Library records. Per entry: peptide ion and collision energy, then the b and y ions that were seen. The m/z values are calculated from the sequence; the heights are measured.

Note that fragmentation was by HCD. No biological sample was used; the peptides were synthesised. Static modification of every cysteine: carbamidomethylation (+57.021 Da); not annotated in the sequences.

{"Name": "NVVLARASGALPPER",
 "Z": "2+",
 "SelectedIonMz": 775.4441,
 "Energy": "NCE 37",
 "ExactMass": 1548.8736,
 "mz_array": [175.119,214.119,313.187,401.214,426.271,498.267,611.351,619.354,653.409,739.410,811.478,826.442,897.479,939.537,1052.621,1375.769],
 "intensity_array": [100,62,48,6,15,73,12,4,12,13,4,21,53,40,85,34],
 "assignment": ["y_1","b_2","b_3","y_3","b_4","y_4","y_5","y_12++","b_6","y_7","b_8","y_8","y_9","b_10","b_11","b_14"]}

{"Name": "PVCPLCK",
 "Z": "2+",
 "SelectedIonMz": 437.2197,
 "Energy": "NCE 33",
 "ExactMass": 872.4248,
 "mz_array": [147.113,197.128,307.143,357.159,420.228,454.212,517.280,567.296,677.311,776.379],
 "intensity_array": [24,59,100,49,22,8,100,8,85,33],
 "assignment": ["y_1","b_2","y_2","b_3","y_3","b_4","y_4","b_5","y_5","y_6"]}

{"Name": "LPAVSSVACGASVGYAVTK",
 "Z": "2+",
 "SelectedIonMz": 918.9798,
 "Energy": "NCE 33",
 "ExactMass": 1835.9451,
 "mz_array": [147.113,211.144,248.160,282.181,347.229,381.250,418.266,468.282,555.314,581.329,638.351,654.382,725.419,737.419,824.451,862.438,895.488,952.510,1013.508,1112.541,1183.578,1256.630,1282.646,1369.678,1456.710,1555.778,1626.816],
 "intensity_array": [22,61,52,100,25,49,34,18,7,14,63,11,8,17,28,6,13,45,6,56,98,5,24,38,75,14,13],
 "assignment": ["y_1","b_2","y_2","b_3","y_3","b_4","y_4","b_5","b_6","y_5","y_6","b_7","b_8","y_7","y_8","y_18++","y_9","y_10","b_11","y_11","y_12","b_14","y_13","y_14","y_15","y_16","y_17"]}

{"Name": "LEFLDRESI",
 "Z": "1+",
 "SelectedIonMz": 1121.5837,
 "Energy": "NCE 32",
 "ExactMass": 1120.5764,
 "mz_array": [243.134,390.202,503.286,504.278,619.305,732.389,774.414,879.457,903.457,990.489,1008.500],
 "intensity_array": [20,21,4,63,6,4,18,40,12,9,100],
 "assignment": ["b_2","b_3","b_4","y_4","y_5","y_6","b_6","y_7","b_7","b_8","y_8"]}

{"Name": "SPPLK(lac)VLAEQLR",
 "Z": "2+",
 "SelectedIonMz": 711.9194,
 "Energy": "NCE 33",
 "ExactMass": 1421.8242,
 "mz_array": [175.119,185.092,282.145,288.203,395.229,416.262,545.304,595.345,616.341,619.877,668.403,694.413,729.425,807.497,828.494,1028.610,1135.636,1141.694,1238.747],
 "intensity_array": [15,22,13,4,10,5,8,11,21,14,48,6,36,1,50,37,1,19,100],
 "assignment": ["y_1","b_2","b_3","y_2","b_4","y_3","y_4","b_5","y_5","y_10++","y_11++","b_6","y_6","b_7","y_7","y_8","b_10","y_9","y_10"]}

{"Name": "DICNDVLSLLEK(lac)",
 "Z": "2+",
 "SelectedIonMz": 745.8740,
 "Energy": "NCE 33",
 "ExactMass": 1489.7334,
 "mz_array": [229.118,348.177,461.261,574.345,661.377,774.461,873.529,988.556,1102.599],
 "intensity_array": [41,55,55,30,98,100,49,56,67],
 "assignment": ["b_2","y_2","y_3","y_4","y_5","y_6","y_7","y_8","y_9"]}

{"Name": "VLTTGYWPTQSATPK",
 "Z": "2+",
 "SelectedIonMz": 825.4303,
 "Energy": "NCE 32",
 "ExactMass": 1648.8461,
 "mz_array": [147.113,213.160,244.166,314.207,345.213,415.224,416.250,472.277,503.282,631.341,635.340,732.389,821.419,829.441,1015.521,1178.584,1235.605,1336.653,1437.701],
 "intensity_array": [4,28,19,8,8,1,2,3,9,4,4,5,5,100,46,13,21,16,12],
 "assignment": ["y_1","b_2","y_2","b_3","y_3","y_8++","y_4","b_5","y_5","y_6","b_6","y_7","b_7","y_8","y_9","y_10","y_11","y_12","y_13"]}

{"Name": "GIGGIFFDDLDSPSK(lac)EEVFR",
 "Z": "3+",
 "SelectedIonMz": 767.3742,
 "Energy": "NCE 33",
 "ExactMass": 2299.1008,
 "mz_array": [171.113,175.119,228.134,285.156,322.187,398.240,421.256,532.275,550.298,575.791,679.341,879.457,922.430,966.489,1063.542,1150.574,1265.601,1378.685],
 "intensity_array": [12,45,29,40,33,11,27,66,46,13,73,44,9,68,100,38,37,8],
 "assignment": ["b_2","y_1","b_3","b_4","y_2","b_5","y_3","y_8++","y_4","y_9++","y_5","y_6","b_9","y_7","y_8","y_9","y_10","y_11"]}

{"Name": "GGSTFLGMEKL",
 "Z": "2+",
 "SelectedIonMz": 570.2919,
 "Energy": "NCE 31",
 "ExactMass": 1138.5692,
 "mz_array": [115.050,132.102,202.082,260.197,303.130,389.239,419.231,450.198,520.280,563.282,577.301,690.385,837.454,938.502,1025.534],
 "intensity_array": [7,9,11,41,5,18,3,9,11,3,100,75,60,17,5],
 "assignment": ["b_2","y_1","b_3","y_2","b_4","y_3","y_7++","b_5","y_4","b_6","y_5","y_6","y_7","y_8","y_9"]}

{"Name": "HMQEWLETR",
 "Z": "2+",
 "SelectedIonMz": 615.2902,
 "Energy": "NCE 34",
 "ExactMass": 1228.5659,
 "mz_array": [175.119,269.107,276.167,397.165,405.209,518.293,526.208,704.373,712.287,825.371,833.415,954.414,961.474,1092.514],
 "intensity_array": [32,55,41,5,6,10,8,26,4,4,32,5,100,91],
 "assignment": ["y_1","b_2","y_2","b_3","y_3","y_4","b_4","y_5","b_5","b_6","y_6","b_7","y_7","y_8"]}